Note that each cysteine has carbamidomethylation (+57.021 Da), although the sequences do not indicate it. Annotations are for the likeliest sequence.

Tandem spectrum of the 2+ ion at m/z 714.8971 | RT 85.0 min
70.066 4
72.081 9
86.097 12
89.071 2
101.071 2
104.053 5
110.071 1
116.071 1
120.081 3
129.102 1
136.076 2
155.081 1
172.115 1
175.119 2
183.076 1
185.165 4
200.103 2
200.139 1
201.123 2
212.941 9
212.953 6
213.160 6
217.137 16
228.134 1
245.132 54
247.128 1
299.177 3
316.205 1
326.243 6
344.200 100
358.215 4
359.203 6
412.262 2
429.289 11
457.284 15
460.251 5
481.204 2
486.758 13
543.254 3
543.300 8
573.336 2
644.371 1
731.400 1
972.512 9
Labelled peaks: y1 +R 175.119 | y3 +PS 359.203 | y4 +T 460.251 | y5 +I 573.336 | y6 +A 644.371 | y7 +S 731.400 | y10 +PGS 972.512 | y10++ 486.758 | y11++ +L 543.300 | b2 +ML 245.132 | b3 +V 344.200 | b4 +L 457.284 | a2 217.137 | a3 316.205 | a4 429.289 | internal-PG 155.081 | internal-LV-CO 185.165 | internal-LV 213.160 | internal-LVL 326.243 | immonium P 70.066 | immonium V 72.081 | immonium L/I 86.097 | immonium M 104.053
Best candidate: MLVLPGSSAITPSR, probability 0.99
Modifications: none
Bonds covered: 9 of 13
Source protein: Phosphoribosylformylglycinamidine synthase (CNAG_04192, J9VWG3)
Species: Cryptococcus neoformans

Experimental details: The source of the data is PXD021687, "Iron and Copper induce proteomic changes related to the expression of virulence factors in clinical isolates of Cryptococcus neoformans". Sample species: Cryptococcus neoformans VNI. The sample: strain: clinical isolate 2807 (VNI); material: cytoplasmic protein extract of yeast cells; medium: minimal medium. Peptides were generated by digestion with trypsin. The instrument was Q Exactive HF.